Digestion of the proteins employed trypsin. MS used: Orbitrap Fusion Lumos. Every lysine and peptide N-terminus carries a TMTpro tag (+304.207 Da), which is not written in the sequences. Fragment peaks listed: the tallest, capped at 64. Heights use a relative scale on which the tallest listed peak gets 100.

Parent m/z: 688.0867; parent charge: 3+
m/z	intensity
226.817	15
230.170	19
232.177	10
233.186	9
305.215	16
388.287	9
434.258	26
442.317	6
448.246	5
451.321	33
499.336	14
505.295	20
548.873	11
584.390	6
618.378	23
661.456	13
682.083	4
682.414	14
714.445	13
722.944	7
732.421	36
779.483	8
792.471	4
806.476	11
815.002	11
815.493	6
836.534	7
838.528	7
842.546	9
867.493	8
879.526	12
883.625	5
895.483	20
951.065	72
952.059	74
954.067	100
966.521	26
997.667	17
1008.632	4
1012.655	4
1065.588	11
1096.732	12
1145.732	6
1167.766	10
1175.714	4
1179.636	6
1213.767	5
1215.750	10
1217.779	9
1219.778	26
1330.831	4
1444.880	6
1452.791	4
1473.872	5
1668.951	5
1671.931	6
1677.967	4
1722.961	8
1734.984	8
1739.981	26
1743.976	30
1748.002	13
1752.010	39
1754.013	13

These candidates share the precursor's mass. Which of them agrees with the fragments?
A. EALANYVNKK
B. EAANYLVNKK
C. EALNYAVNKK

The answer is C. Tally of matched b and y ions: 18 for A, 15 for B and 23 for C.

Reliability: 99%
Explained peaks: 732.421 [b4]; 451.321 [y1]; 434.258 [b1]; 966.521 [b6]; 618.378 [b3]; 895.483 [b5]; 505.295 [b2]; 997.667 [y3]; 305.215 [intact tag]; 682.414 [precursor-NH3^3]; 499.336 [y3^2]; 1096.732 [y4]; 815.002 [y9^2]; 548.873 [y4^2]; 806.476 [b9^2]; 1065.588 [b7]; 1167.766 [y5]; 867.493 [a5]; 779.483 [y8^2]; 722.944 [y7^2]; 1179.636 [b8]; 1444.880 [y7]; 584.390 [y5^2]; 442.317 [y2^2]; 883.625 [y2]; 682.083 [precursor-H2O^3]; 1330.831 [y6]